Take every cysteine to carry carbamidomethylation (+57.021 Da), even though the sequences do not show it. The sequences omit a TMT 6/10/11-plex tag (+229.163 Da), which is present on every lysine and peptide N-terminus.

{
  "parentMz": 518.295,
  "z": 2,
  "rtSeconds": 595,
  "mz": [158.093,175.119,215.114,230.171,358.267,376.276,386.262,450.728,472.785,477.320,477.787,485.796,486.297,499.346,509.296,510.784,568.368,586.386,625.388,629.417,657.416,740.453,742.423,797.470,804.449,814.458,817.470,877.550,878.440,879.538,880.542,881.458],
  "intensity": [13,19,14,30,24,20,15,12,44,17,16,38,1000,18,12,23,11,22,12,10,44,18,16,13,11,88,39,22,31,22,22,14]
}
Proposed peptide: GVLSAM(+15.99)GR
Certainty: 0.90
Chemical formula: C40[13C]4H79N12[15N]O13S | Intensity explained: 75% | Backbone bonds with an ion: 6 of 7 | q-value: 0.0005 | Protein's organism: Chlamydomonas reinhardtii | Neutral mass: 1034.575 Da | Order not fixed by the main ion series: G1-V2
Peak labels: 486.297 [p-CH4SO(2+)] | 657.416 [b_5] | 230.171 [tag ion] | 358.267 [a_2] | 586.386 [b_4] | 175.119 [y_1] | 499.346 [b_3] | 740.453 [b_6-CH4SO] | 386.262 [b_2] | 215.114 [y_2-NH3] | 797.470 [b_7-CH4SO] | 158.093 [y_1-NH3] | 509.296 [p-H2O(2+)] | 568.368 [b_4-H2O] | 804.449 [b_6] | 629.417 [a_5]

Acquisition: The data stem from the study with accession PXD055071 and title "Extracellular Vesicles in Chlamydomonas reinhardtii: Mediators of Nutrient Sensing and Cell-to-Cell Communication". The sample originates from Chlamydomonas reinhardtii. The enzyme used for digestion was trypsin. Fragmentation: HCD; instrument: Orbitrap Fusion.